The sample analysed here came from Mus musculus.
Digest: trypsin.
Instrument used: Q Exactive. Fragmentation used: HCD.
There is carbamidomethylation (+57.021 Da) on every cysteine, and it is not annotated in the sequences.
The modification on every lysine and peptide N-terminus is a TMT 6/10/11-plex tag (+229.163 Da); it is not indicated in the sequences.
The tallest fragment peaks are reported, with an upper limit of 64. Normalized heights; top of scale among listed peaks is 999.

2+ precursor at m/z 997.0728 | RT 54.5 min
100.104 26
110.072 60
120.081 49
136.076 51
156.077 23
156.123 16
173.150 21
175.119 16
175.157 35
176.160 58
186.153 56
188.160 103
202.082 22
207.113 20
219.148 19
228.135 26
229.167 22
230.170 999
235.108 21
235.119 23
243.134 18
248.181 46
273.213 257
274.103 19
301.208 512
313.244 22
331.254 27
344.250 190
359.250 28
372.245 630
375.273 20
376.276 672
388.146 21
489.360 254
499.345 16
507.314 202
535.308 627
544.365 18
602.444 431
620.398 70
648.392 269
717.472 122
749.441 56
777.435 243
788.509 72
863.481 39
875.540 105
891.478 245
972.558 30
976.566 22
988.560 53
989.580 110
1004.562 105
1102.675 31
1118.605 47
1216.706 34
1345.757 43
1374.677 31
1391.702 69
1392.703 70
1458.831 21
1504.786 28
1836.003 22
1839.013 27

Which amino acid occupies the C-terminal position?
Lysine, K.

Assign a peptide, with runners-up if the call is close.
AAYLQ[Deamidated]NLNSADLLK, probability 99%

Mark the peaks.
136.076 Y immonium
202.082 int NS
207.113 int AY-CO
228.135 int NL
230.170 cleaved tag
235.108 int AY
243.134 int LQ[Deamidated]
273.213 a(1)
274.103 int SAD
301.208 b(1)
344.250 a(2)
359.250 y(1)-NH3
372.245 b(2)
376.276 y(1)
388.146 int NSAD
489.360 y(2)
507.314 a(3)
535.308 b(3)
602.444 y(3)
620.398 a(4)
648.392 b(4)
717.472 y(4)
749.441 a(5)
777.435 b(5)
788.509 y(5)
863.481 a(6)
875.540 y(6)
891.478 b(6)
972.558 y(7)-NH3
976.566 a(7)
988.560 p-NH3++
989.580 y(7)
1004.562 b(7)
1102.675 y(8)
1118.605 b(8)
1216.706 y(9)
1345.757 y(10)
1374.677 b(11)-NH3
1391.702 b(11)
1392.703 b(11) isotope
1458.831 y(11)
1504.786 b(12)

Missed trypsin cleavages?
None were missed.

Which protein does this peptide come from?
Myosin-1 (Myh1, Q5SX40), residues 387 to 400.

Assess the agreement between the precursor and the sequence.
Expected m/z 997.0721; deviation +0.7 ppm.

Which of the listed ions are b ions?
b1, b2, b3, b4, b5, b6, b7, b8, b11 and b12.